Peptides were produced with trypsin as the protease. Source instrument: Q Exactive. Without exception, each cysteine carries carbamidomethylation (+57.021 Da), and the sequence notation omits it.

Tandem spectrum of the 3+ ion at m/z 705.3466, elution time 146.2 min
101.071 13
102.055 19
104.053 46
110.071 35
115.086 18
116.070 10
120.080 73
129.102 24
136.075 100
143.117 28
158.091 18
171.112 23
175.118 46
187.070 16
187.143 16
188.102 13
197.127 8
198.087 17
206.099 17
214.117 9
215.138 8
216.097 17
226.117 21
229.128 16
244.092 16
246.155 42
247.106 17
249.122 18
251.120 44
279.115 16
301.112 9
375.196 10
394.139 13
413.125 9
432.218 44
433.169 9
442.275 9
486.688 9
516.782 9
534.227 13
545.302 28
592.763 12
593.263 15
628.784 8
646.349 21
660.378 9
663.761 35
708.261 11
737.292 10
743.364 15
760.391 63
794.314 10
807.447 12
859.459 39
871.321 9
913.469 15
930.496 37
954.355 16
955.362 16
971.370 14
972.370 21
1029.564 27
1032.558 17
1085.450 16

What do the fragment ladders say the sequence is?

Neutral precursor mass: 2113.018 Da, from m/z 705.3466 at charge 3+.

y-ion ladder, read starting at the C-terminus, from H2O plus a proton (19.018):
y1 175.118: +156.100 = R
y2 246.155: +71.037 = A
y3 375.196: +129.041 = E
y4 432.218: +57.022 = G
y5 545.302: +113.084 = L/I
y6 646.349: +101.047 = T
y7 760.391: +114.042 = N
y8 859.459: +99.068 = V
y9 930.496: +71.037 = A
y10 1029.564: +99.068 = V
Going from the last y ion to the whole peptide (MH+): 1084.46 = an open gap

b series, N-terminal residue first, counted from a proton (1.007):
b2 279.115: +278.108 = a gap, perhaps D + Y, or F + M
b3 394.139: +115.024 = D
b ion 708.261: +314.122 = a gap, perhaps Q + W
b ion 871.321: +163.060 = Y
b ion 972.370: +101.049 = T
b ion 1085.450: +113.080 = L/I

Result: [278.108 Da]D[314.122 Da]YTLVAVNTLGEAR, incomplete where a mass is shown. L = Leu or Ile.

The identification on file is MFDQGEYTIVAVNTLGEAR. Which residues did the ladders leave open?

MF accounts for the 278.108 gap (calc. 278.109).
QGE accounts for the 314.122 gap (calc. 314.123).
Whole peptide: calculated 2113.015 Da, measured 2113.018.

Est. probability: 99%
Identified fragments: imm(Q) = 101.071; imm(E) = 102.055; imm(M) = 104.053; imm(F) = 120.080; imm(Y) = 136.075; internal VA-CO = 143.117; y1-NH3 = 158.091; internal VA = 171.112; y1 = 175.118; internal GE = 187.070; internal TI-CO = 187.143; y3++ = 188.102; internal TI-H2O = 197.127; internal NT-H2O = 198.087; internal VN = 214.117; internal TI = 215.138; internal NT = 216.097; y2-NH3 = 229.128; internal DQ = 244.092; y2 = 246.155; a2 = 251.120; b2 = 279.115; internal DQG = 301.112; y3 = 375.196; b3 = 394.139; y4 = 432.218; y5 = 545.302; y6 = 646.349; b6 = 708.261; y7-NH3 = 743.364; y7 = 760.391; y8 = 859.459; b7 = 871.321; y9-NH3 = 913.469; y9 = 930.496; b8-H2O = 954.355; b8-H2O 13C = 955.362; b8 = 972.370; y10 = 1029.564; b9 = 1085.450